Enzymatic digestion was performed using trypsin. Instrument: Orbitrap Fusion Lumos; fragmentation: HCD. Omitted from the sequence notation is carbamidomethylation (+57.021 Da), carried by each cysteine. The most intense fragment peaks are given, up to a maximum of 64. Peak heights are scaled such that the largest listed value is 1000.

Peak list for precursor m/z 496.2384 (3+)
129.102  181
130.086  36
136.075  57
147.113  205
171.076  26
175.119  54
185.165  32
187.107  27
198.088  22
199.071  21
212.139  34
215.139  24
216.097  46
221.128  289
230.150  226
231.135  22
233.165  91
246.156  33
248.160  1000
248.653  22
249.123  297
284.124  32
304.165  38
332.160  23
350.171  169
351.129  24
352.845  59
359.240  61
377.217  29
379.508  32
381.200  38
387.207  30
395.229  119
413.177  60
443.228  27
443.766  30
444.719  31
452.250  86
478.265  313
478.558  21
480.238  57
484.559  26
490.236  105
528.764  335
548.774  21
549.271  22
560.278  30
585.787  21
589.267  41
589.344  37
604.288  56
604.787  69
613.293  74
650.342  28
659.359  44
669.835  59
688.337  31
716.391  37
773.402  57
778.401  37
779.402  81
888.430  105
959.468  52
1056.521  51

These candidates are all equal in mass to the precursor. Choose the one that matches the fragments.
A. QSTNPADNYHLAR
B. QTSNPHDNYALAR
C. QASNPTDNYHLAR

Final answer: A, QSTNPADNYHLAR.

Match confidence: 99%
Identified fragments: 175.119: y1, 246.156: y2, 359.240: y3, 248.653: y4²⁺, 659.359: y5, 773.402: y6, 387.207: y6²⁺, 888.430: y7, 444.719: y7²⁺, 959.468: y8, 480.238: y8²⁺, 1056.521: y9, 528.764: y9²⁺, 585.787: y10²⁺, 216.097: b2, 198.088: b2-H2O, 199.071: b2-NH3, 413.177: b4-H2O, 490.236: parent-H2O³⁺, 284.124: internal-PAD, 136.075: immonium Y